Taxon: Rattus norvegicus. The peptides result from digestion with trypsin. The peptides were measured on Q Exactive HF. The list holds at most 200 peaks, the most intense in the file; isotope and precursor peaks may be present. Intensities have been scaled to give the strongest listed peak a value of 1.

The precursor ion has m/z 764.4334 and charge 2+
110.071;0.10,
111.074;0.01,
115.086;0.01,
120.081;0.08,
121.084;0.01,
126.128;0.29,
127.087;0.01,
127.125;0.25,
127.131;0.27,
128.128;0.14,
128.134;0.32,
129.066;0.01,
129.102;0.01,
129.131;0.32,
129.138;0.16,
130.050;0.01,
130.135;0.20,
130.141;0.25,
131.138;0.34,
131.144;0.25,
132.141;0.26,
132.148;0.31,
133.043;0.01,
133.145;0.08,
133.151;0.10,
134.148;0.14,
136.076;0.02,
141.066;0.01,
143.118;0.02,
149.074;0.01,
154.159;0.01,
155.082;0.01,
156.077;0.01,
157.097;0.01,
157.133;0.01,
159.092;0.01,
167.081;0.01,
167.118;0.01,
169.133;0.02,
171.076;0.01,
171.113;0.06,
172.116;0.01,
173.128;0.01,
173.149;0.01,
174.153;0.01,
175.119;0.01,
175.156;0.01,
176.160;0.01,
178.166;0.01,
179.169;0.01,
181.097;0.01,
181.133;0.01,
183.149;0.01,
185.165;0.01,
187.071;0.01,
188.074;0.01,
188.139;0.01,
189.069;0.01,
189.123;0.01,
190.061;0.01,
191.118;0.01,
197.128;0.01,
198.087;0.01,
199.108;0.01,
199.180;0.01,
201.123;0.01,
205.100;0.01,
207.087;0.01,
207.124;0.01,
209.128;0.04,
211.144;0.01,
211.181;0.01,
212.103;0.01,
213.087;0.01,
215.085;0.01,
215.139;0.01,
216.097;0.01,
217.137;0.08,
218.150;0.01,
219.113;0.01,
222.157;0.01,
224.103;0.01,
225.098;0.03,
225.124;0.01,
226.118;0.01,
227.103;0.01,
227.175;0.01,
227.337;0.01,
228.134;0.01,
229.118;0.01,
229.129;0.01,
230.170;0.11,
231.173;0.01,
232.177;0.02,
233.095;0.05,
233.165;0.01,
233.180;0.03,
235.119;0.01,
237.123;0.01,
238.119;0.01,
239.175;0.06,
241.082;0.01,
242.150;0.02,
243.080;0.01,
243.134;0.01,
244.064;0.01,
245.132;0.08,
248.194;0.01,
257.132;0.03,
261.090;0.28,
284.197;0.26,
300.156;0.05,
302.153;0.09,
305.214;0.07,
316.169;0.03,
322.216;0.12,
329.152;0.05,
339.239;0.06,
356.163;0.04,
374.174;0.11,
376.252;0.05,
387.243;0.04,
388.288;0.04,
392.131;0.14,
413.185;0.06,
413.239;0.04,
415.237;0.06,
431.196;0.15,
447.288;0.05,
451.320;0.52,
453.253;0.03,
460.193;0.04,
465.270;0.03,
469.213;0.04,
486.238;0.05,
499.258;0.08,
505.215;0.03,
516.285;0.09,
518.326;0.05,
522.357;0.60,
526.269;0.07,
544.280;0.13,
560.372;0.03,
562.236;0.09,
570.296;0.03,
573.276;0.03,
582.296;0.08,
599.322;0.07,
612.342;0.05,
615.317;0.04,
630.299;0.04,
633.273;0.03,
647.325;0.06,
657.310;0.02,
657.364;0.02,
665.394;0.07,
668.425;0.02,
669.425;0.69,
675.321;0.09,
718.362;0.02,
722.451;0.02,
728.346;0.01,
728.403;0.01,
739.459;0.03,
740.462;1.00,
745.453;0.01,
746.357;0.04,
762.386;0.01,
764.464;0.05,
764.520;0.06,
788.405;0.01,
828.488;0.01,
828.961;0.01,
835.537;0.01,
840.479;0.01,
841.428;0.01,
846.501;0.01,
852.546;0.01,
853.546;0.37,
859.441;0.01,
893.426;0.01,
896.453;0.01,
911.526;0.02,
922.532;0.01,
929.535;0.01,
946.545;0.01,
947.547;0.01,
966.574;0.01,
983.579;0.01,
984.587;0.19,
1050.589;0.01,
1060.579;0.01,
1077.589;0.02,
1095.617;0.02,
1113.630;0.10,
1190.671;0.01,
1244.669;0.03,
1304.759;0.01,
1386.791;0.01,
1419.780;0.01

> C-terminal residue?
Lysine [K].

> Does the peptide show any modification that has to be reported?
Yes, specifically a TMTpro tag on K11.

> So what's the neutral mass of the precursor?
The neutral mass is 1526.852 Da, from (m/z − 1.00728) × 2.

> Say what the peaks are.
451.320 y1, 522.357 y2, 669.425 y3, 740.462 y4, 853.546 y5, 984.587 y6, 1113.630 y7, 1244.669 y8, 171.113 b2, 284.197 b3, 415.237 b4, 544.280 b5, 675.321 b6, 788.405 b7, 859.441 b8, 722.451 y4-H2O, 1095.617 y7-H2O, 526.269 b5-H2O, 657.310 b6-H2O, 841.428 b8-H2O, 143.118 a2, 387.243 a4, 516.285 a5, 647.325 a6, 191.118 int. AF-CO, 217.137 int. LM-CO, 219.113 int. AF, 233.095 int. ME-CO, 243.080 int. ME-H2O, 245.132 int. LM, 261.090 int. ME, 302.153 int. GLM, 316.169 int. MIA, 356.163 int. LME-H2O, 374.174 int. LME, 392.131 int. MEM, 431.196 int. GLME, 505.215 int. LMEM, 120.081 immonium F, 305.214 tag ion, 126.128 reporter, 127.125 reporter, 127.131 reporter, 128.128 reporter, 128.134 reporter, 129.131 reporter, 129.138 reporter, 130.135 reporter, 130.141 reporter, 131.138 reporter, 131.144 reporter, 132.141 reporter, 132.148 reporter, 133.145 reporter, 133.151 reporter, 134.148 reporter, 121.084 immonium F iso1, 172.116 b2 iso1

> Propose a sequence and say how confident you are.
LGLMEMIAFAK[+304.2071] - high, 99%

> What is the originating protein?
Glycerol-3-phosphate dehydrogenase [NAD(+)], cytoplasmic (Gpd1, O35077), residues 230 to 240 (shared; other genes: 2).

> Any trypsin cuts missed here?
No.